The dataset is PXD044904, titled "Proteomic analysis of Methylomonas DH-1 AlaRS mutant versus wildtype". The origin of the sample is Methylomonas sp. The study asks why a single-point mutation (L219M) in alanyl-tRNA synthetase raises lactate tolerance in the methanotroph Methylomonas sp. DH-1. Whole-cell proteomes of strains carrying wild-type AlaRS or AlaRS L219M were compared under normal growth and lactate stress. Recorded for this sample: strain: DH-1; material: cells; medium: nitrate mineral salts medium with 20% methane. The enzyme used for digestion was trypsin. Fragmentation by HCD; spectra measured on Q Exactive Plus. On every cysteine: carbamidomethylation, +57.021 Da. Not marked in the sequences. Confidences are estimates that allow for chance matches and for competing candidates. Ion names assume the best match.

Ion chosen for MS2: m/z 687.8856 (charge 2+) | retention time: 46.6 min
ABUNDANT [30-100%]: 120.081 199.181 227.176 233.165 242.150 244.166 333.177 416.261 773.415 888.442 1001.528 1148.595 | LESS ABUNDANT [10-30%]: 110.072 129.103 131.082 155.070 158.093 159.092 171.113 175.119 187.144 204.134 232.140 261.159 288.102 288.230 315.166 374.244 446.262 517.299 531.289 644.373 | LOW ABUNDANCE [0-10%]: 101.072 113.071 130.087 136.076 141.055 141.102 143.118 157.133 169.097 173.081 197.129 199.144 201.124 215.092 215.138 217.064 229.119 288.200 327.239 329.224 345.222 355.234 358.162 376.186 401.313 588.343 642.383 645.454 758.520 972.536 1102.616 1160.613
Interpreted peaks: 175.119 (y_1), 232.140 (y_2), 345.222 (y_3), 416.261 (y_4), 531.289 (y_5), 644.373 (y_6), 773.415 (y_7), 888.442 (y_8), 1001.528 (y_9), 1148.595 (y_10), 227.176 (b_2), 374.244 (b_3), 158.093 (y_1-NH3), 199.181 (a_2), 143.118 (int(IG-CO)), 171.113 (int(IG)), 201.124 (int(ID-CO)), 229.119 (int(ID)), 233.165 (int(IF-CO)), 242.150 (int(AIG)), 261.159 (int(IF)), 358.162 (int(IDE)), 376.186 (int(FID)), 120.081 (imm(F))
Proposed peptide: IIFIDELDAIGR (confidence 99%)
Modifications: none
Calculated mass: 1373.7555 Da
Explained intensity: 64%
Measured neutral mass: 1373.757 Da
Order taken from the database: none